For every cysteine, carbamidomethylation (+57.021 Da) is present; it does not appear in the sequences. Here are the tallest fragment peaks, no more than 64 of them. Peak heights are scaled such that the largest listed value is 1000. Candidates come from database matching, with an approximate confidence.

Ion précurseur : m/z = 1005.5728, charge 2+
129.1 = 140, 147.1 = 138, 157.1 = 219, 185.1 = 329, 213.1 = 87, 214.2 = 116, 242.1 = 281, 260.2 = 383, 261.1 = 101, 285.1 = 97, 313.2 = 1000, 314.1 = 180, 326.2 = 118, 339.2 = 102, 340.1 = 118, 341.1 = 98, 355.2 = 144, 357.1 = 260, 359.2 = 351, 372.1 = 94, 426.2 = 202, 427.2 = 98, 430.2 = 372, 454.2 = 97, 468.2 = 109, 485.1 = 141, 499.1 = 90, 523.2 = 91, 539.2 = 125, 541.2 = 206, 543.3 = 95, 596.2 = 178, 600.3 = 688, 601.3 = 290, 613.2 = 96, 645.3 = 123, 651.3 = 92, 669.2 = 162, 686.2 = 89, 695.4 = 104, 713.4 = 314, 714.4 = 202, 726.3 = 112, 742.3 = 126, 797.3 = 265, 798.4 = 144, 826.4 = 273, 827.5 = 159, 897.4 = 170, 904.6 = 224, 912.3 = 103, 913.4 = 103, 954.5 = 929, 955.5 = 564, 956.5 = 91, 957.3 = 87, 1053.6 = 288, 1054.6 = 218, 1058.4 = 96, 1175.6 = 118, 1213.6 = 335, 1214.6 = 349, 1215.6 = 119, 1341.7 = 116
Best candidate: ALQLDQQCVGALIGLAVLK
Certainty: 0.99
Formula: C89H156N24O26S
Calculated monoisotopic mass: 2009.1343 Da
Mass error: -1.6 ppm
Explained intensity: 68%
Cleavages seen: 16 of 18
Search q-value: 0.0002
Source protein: Ctr9, isoform A (Ctr9, Q7K0X3)
Position in protein: 224-242
Protein's organism: Drosophila melanogaster
Stretches of unproven order: A1-L2, G10-A11
Ion assignments:
313.2 b3
954.5 y10
600.3 y6
955.5 y10 M+1
260.2 y2
430.2 y4
359.2 y3
1213.6 y12
185.1 b2
713.4 y7
601.3 y6 M+1
1053.6 y11
242.1 y2-H2O
826.4 y8
797.3 b7
157.1 a2
1054.6 y11 M+1
541.2 b5
426.2 b4
669.2 b6
827.5 y8 M+1
798.4 b7 M+1
129.1 y1-H2O
147.1 y1
1341.7 y13
695.4 y7-H2O
913.4 y17²⁺
285.1 a3
543.3 y5
651.3 b6-H2O
523.2 b5-H2O
957.3 b8

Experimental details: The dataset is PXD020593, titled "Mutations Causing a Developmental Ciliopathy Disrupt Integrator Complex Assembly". Species in the dataset: Drosophila melanogaster and Homo sapiens. Protease used: trypsin. Mass spectrometer used: Orbitrap Fusion. Fragment m/z values are accurate only to about 0.5.